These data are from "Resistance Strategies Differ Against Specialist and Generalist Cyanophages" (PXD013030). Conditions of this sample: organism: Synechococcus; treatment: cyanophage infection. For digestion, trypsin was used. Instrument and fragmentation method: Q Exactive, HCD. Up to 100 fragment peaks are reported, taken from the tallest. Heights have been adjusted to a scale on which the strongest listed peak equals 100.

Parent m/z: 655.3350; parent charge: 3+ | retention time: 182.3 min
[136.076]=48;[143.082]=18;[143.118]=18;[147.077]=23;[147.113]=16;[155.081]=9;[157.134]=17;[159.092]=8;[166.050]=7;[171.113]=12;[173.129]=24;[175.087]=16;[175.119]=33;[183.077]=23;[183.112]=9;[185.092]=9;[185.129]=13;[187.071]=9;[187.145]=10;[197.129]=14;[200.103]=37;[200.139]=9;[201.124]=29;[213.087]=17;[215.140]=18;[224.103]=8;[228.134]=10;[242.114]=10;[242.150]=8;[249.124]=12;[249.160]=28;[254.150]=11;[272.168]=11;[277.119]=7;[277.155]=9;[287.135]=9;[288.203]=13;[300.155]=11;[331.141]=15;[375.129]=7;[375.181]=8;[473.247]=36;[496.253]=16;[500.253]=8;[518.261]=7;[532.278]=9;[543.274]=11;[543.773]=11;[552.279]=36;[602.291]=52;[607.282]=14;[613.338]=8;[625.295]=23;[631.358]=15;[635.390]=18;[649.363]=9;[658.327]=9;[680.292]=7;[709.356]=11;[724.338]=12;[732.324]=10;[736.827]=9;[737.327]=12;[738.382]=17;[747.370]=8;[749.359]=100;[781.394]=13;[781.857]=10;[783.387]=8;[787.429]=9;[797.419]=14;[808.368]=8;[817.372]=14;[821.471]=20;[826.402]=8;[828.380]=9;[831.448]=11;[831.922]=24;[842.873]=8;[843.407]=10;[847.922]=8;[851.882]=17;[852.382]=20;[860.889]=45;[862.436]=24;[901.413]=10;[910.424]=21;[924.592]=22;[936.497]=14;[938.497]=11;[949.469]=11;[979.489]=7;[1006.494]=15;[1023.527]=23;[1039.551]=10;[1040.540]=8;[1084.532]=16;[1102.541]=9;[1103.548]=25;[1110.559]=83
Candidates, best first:
1. LYGTLTPDPGSIFENSPR [90%]
Modifications: none | Formula: C88H134N22O29 | Error: +7.4 ppm
Fragment matches:
136.076  imm Y
175.119  y1+
224.103  internal PGS-H2O
242.114  internal PGS
249.160  a2+
272.168  y2+
277.155  b2+
375.181  y6++
473.247  y4+
543.274  y10-H2O++
543.773  y10-NH3++
552.279  y10++
602.291  y5+
649.363  b6+
658.327  y12++
732.324  y6-NH3+
749.359  y6+
862.436  y7+
949.469  y8+
1006.494  y9+
1084.532  b11-H2O+
1102.541  b11+
1103.548  y10+